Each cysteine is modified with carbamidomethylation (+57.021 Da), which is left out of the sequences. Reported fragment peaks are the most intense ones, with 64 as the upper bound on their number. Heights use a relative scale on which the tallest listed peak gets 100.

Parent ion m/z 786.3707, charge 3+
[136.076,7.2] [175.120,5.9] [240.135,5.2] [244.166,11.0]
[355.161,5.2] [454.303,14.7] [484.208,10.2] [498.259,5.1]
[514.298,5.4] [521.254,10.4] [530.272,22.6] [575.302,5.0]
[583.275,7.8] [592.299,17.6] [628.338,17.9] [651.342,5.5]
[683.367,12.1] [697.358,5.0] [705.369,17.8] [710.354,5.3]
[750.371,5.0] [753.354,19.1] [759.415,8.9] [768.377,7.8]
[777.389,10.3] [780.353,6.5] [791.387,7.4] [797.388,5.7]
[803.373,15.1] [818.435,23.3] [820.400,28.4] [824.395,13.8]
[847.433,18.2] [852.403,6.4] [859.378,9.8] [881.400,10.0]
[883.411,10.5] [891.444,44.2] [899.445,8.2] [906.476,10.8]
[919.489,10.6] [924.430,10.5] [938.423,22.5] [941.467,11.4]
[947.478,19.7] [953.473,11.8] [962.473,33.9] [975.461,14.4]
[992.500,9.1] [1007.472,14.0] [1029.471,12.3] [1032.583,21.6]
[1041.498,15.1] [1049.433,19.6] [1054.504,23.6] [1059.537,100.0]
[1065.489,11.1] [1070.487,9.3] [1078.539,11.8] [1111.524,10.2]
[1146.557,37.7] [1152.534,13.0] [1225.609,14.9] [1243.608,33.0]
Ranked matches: {"DEPAAVLTDDSPSPAADLAADSTK": 0.99}
Modified residues: none | Calculated mass: 2356.0918 Da | Error: -0.6 ppm | Bonds covered: 12 of 23 | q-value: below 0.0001 | Neutral mass: 2356.090 Da | Stretches of unproven order: D1-A5, L7-T8, D9-S11, A20-K24
Annotation: [(355.161, "int(PAAD)"), (484.208, "b5+"), (521.254, "y5+"), (530.272, "y11++"), (583.275, "b6+"), (592.299, "y6+"), (705.369, "y7+"), (780.353, "precursor-H2O+++"), (797.388, "b8+"), (803.373, "y8-NH3+"), (820.400, "y8+"), (891.444, "y9+"), (962.473, "y10+"), (1041.498, "y11-H2O+"), (1059.537, "y11+"), (1146.557, "y12+"), (1225.609, "y13-H2O+"), (1243.608, "y13+")]

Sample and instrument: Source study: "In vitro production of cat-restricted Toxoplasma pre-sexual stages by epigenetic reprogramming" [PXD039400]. Organisms in this study: Homo sapiens and Toxoplasma gondii RH. Sample conditions: strain: RH AP2XII-1 mAID / AP2XI-2 mAID; material: infected human foreskin fibroblast cells; genotype: AP2XII-1 and AP2XI-2 conditional double knockdown (auxin-inducible degron); treatment: indole-3-acetic acid (AP2 depletion); time: 48 h; medium: DMEM with 10% fetal bovine serum. Proteolysis: trypsin. For these measurements the instrument was Q Exactive HF.